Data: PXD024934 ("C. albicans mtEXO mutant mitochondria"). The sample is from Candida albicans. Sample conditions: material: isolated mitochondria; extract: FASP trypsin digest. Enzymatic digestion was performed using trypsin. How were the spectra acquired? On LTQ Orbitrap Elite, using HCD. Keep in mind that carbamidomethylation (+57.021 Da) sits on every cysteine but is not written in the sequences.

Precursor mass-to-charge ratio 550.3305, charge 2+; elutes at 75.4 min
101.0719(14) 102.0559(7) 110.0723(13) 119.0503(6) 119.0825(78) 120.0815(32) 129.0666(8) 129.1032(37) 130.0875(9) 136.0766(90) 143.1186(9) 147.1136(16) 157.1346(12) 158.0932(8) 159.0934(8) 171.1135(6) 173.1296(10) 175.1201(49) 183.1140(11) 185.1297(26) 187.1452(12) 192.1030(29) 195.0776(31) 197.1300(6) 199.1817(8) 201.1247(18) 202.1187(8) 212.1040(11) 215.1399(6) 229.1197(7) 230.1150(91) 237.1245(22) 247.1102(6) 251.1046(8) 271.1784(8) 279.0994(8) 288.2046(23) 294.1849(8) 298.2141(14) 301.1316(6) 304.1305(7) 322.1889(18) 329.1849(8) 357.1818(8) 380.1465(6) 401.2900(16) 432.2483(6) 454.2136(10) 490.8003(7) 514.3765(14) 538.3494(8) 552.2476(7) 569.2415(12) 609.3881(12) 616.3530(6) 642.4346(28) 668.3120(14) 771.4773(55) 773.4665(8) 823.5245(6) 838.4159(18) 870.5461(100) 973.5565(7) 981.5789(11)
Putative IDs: {"TQVEQILLR": 0.99}
Molecular formula: C48H86N14O15 | Protein match: Mediator of RNA polymerase II transcription subunit 1 (MED1, Q5AHH0) | Protein's organism: Candida albicans | Neutral mass: 1098.646 Da | Residues whose order the peaks leave open: T1-Q2
Assigned peaks: 101.0719 Q immonium, 102.0559 E immonium, 158.0932 y1-NH3, 175.1201 y1, 202.1187 a2, 212.1040 b2-H2O, 230.1150 b2, 271.1784 y2-NH3, 288.2046 y2, 329.1849 b3, 357.1818 QVE internal, 401.2900 y3, 490.8003 y8-H2O++, 514.3765 y4, 642.4346 y5, 771.4773 y6, 870.5461 y7, 981.5789 y8-NH3